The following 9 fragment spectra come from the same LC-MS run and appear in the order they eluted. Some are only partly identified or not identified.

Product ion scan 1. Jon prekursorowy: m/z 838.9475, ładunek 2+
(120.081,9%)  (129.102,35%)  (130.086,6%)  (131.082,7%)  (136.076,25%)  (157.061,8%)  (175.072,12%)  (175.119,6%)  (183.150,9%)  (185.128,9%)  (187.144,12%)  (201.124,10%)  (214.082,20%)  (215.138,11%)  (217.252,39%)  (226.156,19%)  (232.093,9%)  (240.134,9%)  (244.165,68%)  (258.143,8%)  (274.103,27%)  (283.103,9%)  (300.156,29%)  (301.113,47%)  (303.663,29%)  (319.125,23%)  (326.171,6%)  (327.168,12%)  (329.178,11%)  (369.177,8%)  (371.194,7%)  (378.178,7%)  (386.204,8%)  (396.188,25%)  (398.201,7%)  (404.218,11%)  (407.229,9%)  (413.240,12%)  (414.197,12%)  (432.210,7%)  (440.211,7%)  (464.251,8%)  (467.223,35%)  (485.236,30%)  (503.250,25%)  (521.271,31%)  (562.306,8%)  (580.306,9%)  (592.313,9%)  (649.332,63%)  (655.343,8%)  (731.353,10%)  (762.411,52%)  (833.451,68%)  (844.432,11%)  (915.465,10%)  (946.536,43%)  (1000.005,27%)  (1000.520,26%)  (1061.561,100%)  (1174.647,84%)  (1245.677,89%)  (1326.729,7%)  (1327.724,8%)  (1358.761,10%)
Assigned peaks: y2 +PK at 244.165; y3 +Y at 407.229; y4 +G at 464.251; y5 +G at 521.271; y6 +A at 592.313; y7 +G at 649.332; y8 +L at 762.411; y9 +A at 833.451; y10 +I at 946.536; y11 +D at 1061.561; y12 +L at 1174.647; y13 +A at 1245.677; y14 +L at 1358.761; b2 +SS at 175.072; b3 +G at 232.093; b4 +S at 319.125; b5 +L at 432.210; b6 +A at 503.250; b8 +LD at 731.353; b9 +I at 844.432; b10 +A at 915.465; y1-H2O at 129.102; y1-NH3 at 130.086; y2-H2O at 226.156; b2-H2O at 157.061; b3-H2O at 214.082; b4-H2O at 301.113; b5-H2O at 414.197; b6-H2O at 485.236; int LA at 185.128; int SL at 201.124; int GSL-H2O at 240.134; int GSL at 258.143; int ALD at 300.156; int LALD at 413.240; immonium Y at 136.076
Candidate: SSGSLALDIALGAGGYPK
Est. probability: 99%
Runners-up: -

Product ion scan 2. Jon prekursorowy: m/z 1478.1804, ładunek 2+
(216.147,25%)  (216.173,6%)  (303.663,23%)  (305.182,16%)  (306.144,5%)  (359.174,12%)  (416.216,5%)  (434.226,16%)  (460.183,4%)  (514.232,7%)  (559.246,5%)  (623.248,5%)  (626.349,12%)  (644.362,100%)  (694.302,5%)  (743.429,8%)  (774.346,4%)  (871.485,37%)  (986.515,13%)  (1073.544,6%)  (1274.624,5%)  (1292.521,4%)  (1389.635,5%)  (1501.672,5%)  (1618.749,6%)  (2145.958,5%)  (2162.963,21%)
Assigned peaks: y3 +GTK at 305.182; y4 +E at 434.226; y6 +PI at 644.362; y7 +V at 743.429; y9 +GA at 871.485; y10 +N[Deamidated] at 986.515; y11 +S at 1073.544; y13 +NS at 1274.624; y14 +D at 1389.635; y16 +TQ at 1618.749; y20 at 2162.963; b6 at 559.246; y4-H2O at 416.216; y6-H2O at 626.349; y20-NH3 at 2145.958; int AAY at 306.144
Candidate: VGMEAAYAPFNWTQDNSSN[Deamidated]GAVPIEGTK
Est. probability: 90%
Runners-up: -

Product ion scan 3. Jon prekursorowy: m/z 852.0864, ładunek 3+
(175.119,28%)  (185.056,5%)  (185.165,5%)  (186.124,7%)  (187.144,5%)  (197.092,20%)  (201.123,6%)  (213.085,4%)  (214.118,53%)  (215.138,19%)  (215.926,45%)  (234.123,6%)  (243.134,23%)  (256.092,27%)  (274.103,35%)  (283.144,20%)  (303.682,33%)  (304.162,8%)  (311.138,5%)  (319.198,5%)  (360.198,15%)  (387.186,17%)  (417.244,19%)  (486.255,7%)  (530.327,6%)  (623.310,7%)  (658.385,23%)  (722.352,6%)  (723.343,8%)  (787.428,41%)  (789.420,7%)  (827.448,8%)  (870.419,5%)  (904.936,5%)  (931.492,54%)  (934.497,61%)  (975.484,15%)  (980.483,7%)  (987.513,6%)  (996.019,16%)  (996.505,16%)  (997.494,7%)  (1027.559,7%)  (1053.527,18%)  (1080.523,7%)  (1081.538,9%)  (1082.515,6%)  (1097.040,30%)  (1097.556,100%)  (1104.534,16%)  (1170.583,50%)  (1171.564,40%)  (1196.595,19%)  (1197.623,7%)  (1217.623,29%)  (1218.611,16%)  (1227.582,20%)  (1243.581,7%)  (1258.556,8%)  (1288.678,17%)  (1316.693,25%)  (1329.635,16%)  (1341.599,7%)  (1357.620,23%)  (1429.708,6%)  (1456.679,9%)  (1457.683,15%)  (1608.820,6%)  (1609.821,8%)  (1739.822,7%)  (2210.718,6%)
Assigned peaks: y1 +R at 175.119; y2 +E at 304.162; y3 +L at 417.244; y4 +I at 530.327; y5 +Q at 658.385; y6 +E at 787.428; y7 +F at 934.497; y8 +Y at 1097.556; y13 at 1608.820; y15^2 +PR at 931.492; y16^2 +E at 996.019; y17^2 +D at 1053.527; y18^2 +S at 1097.040; y19^2 +F at 1170.583; y20^2 +N at 1227.582; b2 +VN at 214.118; b11 at 1258.556; b12 +V at 1357.620; b13 +V at 1456.679; y8-NH3 at 1080.523; y16-NH3^2 at 987.513; b2-NH3 at 197.092; a2 at 186.124; a12 at 1329.635; int LE-CO at 215.138; int LE at 243.134; int YF-CO at 283.144; int YF at 311.138; b13 isotope at 1457.683; y13 isotope at 1609.821
Candidate: VNFSDEPRPESVVYFEQILER picked at isotope +1
Est. probability: 90%
Runners-up: -

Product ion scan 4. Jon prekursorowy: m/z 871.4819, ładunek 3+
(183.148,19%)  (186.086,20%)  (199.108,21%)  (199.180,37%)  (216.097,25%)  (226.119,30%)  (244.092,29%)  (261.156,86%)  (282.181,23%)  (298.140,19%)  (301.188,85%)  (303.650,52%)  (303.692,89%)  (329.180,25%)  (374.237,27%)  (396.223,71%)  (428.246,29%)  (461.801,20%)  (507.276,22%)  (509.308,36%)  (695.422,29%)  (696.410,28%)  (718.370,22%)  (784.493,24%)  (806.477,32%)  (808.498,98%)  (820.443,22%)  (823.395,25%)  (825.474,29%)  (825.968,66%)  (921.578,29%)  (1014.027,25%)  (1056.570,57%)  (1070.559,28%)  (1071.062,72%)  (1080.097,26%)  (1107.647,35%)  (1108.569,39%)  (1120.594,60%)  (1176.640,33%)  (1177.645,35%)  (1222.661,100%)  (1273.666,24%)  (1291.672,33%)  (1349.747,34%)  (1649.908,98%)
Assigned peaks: y2 +NK at 261.156; y3 +L at 374.237; y7 at 784.493; y11 at 1176.640; y12 +D at 1291.672; b2 +TN at 216.097; b6 at 695.422; b7 +I at 808.498; b8 +I at 921.578; b10 +AD at 1107.647; b11 +D at 1222.661; b19^2 at 1014.027; b20^2 +L at 1070.559; y12-H2O at 1273.666; b4-H2O^2 at 226.119; int ALP at 282.181; y11 isotope at 1177.645
Candidate: TNRPLLIIADDVDGEALPTLVLNK with a sodium ion in place of a proton (+21.982 Da); the site is not settled
Est. probability: 90%
Runners-up: -

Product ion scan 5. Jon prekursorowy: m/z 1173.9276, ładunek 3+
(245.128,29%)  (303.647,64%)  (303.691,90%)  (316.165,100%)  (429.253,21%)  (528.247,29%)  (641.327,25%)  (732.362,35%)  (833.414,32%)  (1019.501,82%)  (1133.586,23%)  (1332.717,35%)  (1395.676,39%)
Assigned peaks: y8 at 732.362; y9 +T at 833.414; y11 +SV at 1019.501; y14 +SLI at 1332.717; b5-H2O at 528.247; b6-H2O at 641.327; int PFA at 316.165; int PFAL at 429.253
Candidate: ETPFALAGTEGWTLNGYHQLSLISVTGSANAANK picked at isotope +1
Est. probability: 35%
Runners-up: ETPFALAGTEGWTLN[Deamidated]GYHQLSLISVTGSANAANK (confidence 20%)

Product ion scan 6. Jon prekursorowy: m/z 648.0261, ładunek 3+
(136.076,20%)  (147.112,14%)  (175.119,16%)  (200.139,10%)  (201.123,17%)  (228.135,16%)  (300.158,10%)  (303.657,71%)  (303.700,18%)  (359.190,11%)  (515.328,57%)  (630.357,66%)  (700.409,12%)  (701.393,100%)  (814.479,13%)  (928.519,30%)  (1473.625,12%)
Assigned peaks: y1 +R at 175.119; y4 +ILN at 515.328; y5 +N[Deamidated] at 630.357; y6 +A at 701.393; y7 +I at 814.479; y8 +N at 928.519; b2 +LS at 201.123; int NL-CO at 200.139; int NL at 228.135; int IAN[Deamidated] at 300.158; int STAV at 359.190
Candidate: LSTAVSNLDINIAN[Deamidated]ILNR
Est. probability: 85%
Runners-up: LSTAVSNLDINIANILN[Deamidated]R (confidence 5%)

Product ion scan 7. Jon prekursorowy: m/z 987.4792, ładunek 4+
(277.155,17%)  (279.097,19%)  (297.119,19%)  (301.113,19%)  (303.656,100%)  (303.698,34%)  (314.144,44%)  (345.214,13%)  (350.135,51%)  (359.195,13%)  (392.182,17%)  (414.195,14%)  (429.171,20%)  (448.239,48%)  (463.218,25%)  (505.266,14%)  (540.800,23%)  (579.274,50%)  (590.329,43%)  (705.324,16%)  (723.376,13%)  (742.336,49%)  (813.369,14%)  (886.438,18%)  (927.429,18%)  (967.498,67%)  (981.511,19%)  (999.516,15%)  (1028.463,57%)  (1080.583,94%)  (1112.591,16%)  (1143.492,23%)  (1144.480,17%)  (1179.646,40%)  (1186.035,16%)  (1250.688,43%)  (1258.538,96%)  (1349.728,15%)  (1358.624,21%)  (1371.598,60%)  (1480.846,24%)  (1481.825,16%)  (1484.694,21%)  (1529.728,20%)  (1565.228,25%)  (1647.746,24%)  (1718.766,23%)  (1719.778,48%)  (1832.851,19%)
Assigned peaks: y4 at 448.239; y5 +M at 579.274; y6 +Y at 742.336; y7 +A at 813.369; y8 +N at 927.429; y9 +T at 1028.463; y10 +D at 1143.492; y11 +D at 1258.538; y12 +L at 1371.598; y13 +L at 1484.694; y14 +Y at 1647.746; y15 +A at 1718.766; b3 +NQA at 314.144; b4 +D at 429.171; b6 +YI at 705.324; y3-H2O at 359.195; b3-NH3 at 297.119; b17-NH3 at 1832.851; int AND at 301.113; int ADY at 350.135; int DYI at 392.182; int LAND at 414.195; int ADYI at 463.218; int DYIL at 505.266; y15 isotope at 1719.778
Candidate: NQADYILANDLTMISADKHLAYLLDDTNAYMAETK picked at isotope +1
Est. probability: 75%
Runners-up: NQADYILAN[Deamidated]DLTMISADKHLAYLLDDTNAYMAETK (confidence 15%)

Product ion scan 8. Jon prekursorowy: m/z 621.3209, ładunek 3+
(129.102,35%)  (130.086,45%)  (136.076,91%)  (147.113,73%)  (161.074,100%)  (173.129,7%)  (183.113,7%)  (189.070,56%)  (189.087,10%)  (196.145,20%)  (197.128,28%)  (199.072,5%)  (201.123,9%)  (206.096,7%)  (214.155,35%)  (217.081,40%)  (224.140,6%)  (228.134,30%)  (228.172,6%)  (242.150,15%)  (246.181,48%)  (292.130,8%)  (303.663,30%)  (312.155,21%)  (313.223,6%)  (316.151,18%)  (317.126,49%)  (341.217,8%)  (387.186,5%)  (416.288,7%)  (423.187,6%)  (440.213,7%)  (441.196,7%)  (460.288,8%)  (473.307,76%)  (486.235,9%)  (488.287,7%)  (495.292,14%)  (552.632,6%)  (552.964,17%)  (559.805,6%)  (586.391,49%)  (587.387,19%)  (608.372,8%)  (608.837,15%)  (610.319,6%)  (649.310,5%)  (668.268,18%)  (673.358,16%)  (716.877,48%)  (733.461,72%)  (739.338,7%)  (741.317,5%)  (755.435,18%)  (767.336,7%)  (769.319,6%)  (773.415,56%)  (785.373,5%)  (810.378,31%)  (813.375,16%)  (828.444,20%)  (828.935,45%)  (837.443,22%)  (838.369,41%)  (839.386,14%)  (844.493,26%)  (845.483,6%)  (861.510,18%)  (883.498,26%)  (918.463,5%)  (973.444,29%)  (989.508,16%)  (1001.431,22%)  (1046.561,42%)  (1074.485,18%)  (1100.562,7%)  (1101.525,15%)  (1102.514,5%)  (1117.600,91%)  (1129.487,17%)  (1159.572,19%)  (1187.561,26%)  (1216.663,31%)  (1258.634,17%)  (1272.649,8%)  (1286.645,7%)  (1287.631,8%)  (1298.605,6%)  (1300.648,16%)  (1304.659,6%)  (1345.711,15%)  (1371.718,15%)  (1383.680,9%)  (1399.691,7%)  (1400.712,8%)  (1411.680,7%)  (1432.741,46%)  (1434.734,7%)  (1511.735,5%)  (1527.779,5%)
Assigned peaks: y1 +K at 147.113; y2 +V at 246.181; y4 +GL at 416.288; y5 +G at 473.307; y6 +L at 586.391; y7 +F at 733.461; y8 +Q at 861.510; y12 at 1345.711; y12^2 at 673.358; y13 +S at 1432.741; y13^2 at 716.877; y14^2 +L at 773.415; y15^2 +Q at 837.443; b2 +GM at 189.070; b3 +Q at 317.126; b6 +LSE[Cation:Na] at 668.268; b7 +V at 767.336; b8 +A at 838.369; b9 +Y at 1001.431; b10 +Q at 1129.487; y1-H2O at 129.102; y1-NH3 at 130.086; y2-H2O at 228.172; y8-NH3 at 844.493; y15-H2O^2 at 828.444; y15-NH3^2 at 828.935; a2 at 161.074; a7 at 739.338; a8 at 810.378; a9 at 973.444; int LS-CO at 173.129; int LS-H2O at 183.113; int LS at 201.123; int QL-CO at 214.155; int LGG at 228.134; int QL at 242.150; int YQ at 292.130; int LGGL at 341.217; immonium Y at 136.076
Candidate: GMQLSEVAYQFLGGLVK plus a sodium ion in place of a proton (+21.982 Da), site not determined
Est. probability: 90%
Runners-up: -

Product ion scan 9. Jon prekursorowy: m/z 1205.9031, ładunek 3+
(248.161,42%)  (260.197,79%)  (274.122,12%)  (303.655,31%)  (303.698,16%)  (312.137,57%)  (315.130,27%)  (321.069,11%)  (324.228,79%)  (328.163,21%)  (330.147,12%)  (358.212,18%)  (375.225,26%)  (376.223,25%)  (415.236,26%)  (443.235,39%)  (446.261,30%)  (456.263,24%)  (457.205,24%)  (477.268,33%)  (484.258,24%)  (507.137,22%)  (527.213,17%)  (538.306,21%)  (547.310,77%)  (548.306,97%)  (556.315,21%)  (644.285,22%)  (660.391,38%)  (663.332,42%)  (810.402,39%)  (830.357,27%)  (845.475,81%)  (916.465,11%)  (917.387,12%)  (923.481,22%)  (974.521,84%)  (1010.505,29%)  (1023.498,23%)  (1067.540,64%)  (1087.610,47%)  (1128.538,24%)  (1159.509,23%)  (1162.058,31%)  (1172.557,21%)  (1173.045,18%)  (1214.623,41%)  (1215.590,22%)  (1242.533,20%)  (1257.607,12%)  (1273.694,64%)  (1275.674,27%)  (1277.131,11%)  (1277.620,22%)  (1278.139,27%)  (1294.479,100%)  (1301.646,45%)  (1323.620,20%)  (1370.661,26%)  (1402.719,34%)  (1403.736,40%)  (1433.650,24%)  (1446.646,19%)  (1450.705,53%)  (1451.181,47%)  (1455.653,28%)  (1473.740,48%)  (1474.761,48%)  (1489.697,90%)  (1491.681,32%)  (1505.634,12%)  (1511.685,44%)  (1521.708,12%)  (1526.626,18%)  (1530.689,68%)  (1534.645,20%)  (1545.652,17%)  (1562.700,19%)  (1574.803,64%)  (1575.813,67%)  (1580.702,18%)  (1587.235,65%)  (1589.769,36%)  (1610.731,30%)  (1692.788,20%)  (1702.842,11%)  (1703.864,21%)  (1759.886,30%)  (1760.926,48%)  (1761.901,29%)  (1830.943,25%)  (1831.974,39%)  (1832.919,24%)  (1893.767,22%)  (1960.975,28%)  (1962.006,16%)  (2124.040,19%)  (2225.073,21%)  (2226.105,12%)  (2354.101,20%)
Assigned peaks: no ion series assigned
Candidate: unidentified

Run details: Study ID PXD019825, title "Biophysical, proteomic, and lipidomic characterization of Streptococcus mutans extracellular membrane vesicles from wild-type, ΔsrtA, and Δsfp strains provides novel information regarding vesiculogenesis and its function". The biological source of the sample is Streptococcus mutans serotype C. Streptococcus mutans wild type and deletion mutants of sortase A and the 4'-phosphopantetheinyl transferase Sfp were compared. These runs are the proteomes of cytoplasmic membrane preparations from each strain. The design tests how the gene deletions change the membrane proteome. Digested with trypsin. Analysis was carried out on Q Exactive HF.